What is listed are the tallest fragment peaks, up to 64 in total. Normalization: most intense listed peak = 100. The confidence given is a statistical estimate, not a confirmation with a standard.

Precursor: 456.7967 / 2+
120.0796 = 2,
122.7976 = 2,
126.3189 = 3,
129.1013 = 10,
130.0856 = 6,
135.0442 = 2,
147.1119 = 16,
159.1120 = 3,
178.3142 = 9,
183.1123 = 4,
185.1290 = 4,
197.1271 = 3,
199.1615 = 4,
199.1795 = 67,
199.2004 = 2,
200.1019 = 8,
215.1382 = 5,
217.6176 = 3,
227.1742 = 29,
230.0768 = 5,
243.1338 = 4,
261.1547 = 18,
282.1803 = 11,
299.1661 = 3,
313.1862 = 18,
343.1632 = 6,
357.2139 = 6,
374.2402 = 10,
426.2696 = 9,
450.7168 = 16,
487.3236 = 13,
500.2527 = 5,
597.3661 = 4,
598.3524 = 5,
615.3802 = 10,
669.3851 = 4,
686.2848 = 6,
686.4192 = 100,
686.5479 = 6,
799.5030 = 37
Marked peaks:
147.1119 → y1 +K
261.1547 → y2 +N
374.2402 → y3 +L
487.3236 → y4 +L
615.3802 → y5 +Q
686.4192 → y6 +A
799.5030 → y7 +L
227.1742 → b2 +IL
426.2696 → b4 +AQ
129.1013 → y1-H2O
130.0856 → y1-NH3
357.2139 → y3-NH3
598.3524 → y5-NH3
669.3851 → y6-NH3
199.1795 → a2
185.1290 → internal LA
200.1019 → internal AQ
313.1862 → internal LAQ
Call: ILAQLLNK [99%]
Formula: C42H77N11O11
Monoisotopic mass: 911.5804 Da
Precursor error: -1.7 ppm
Share of listed intensity explained: 78%
Order not shown by the fragments: none

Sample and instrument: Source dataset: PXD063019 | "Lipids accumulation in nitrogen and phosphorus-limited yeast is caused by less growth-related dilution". Organisms in this study: Yarrowia lipolytica and Rhodotorula toruloides. The sample: strain: IFO0880; material: cells; method: label-free data-dependent acquisition, Orbitrap Fusion Lumos. Cleaved with trypsin. Spectra were acquired by HCD fragmentation.